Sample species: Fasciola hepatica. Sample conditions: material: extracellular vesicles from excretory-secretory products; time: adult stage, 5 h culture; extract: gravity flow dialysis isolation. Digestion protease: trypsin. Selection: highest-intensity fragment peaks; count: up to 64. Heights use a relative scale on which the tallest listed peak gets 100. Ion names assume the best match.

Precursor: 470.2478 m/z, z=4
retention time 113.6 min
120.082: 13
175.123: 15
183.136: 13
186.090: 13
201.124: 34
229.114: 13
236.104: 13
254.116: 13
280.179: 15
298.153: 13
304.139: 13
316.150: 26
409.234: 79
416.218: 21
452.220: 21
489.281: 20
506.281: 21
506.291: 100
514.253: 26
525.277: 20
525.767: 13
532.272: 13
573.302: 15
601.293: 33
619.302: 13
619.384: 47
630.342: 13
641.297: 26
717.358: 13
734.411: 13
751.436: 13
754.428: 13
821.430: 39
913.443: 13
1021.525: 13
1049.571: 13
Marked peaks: 409.234 (y3 +PHR) | 506.281 (y4 +P) | 821.430 (y7 +SDL) | 525.277 (y9++ +DL) | 630.342 (y11++ +PI) | 532.272 (b5) | 619.302 (b6 +S) | 717.358 (y6-NH3) | 573.302 (y10-NH3++) | 601.293 (b6-H2O) | 316.150 (DLS internal) | 120.082 (Imm-F)
Match: FSLPSSPIDLSDLPPHR (prob. 0.90)
Bonds covered: 6 of 16
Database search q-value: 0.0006
Source protein: ATP-binding cassette sub-family D member 4 (D915_008838, A0A4E0R2E0)
Organism: Fasciola hepatica
Precursor neutral mass: 1876.962 Da